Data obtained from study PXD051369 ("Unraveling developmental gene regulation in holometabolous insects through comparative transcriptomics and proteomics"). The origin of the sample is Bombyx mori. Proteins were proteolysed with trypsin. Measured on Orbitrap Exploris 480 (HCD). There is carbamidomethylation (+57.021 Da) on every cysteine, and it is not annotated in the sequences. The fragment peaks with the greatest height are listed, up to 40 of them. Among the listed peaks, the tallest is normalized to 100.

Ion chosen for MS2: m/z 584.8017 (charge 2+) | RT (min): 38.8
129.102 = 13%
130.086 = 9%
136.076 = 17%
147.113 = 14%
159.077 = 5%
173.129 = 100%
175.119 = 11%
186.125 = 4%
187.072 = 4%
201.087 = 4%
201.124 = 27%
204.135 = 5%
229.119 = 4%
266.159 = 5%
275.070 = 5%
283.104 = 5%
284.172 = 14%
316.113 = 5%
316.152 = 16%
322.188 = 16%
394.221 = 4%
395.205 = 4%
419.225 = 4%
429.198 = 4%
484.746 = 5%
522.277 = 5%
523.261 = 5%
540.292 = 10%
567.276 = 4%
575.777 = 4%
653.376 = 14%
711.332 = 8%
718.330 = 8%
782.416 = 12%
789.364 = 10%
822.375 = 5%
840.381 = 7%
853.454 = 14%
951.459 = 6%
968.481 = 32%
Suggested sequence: SLDAEIQQHK, probability 99%
Modifications: none | Molecular formula: C49H81N15O18 | Theoretical neutral mass: 1167.5884 Da | Mass error: +0.4 ppm | Matched intensity: 75% | Cleavages seen: 7 of 9 | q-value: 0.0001 | Taxon: Bombyx mori | Precursor neutral mass: 1167.589 Da | Order not shown by the fragments: S1-L2
Fragment assignments: 129.102 y1-H2O | 130.086 y1-NH3 | 147.113 y1 | 159.077 internal DA-CO | 173.129 a2 | 187.072 internal DA | 201.087 internal AE | 201.124 b2 | 229.119 internal LD | 266.159 y2-H2O | 284.172 y2 | 316.113 internal DAE | 316.152 b3 | 394.221 y3-H2O | 395.205 y3-NH3 | 429.198 internal LDAE | 484.746 y8^2 | 522.277 y4-H2O | 523.261 y4-NH3 | 540.292 y4 | 653.376 y5 | 782.416 y6 | 853.454 y7 | 951.459 y8-NH3 | 968.481 y8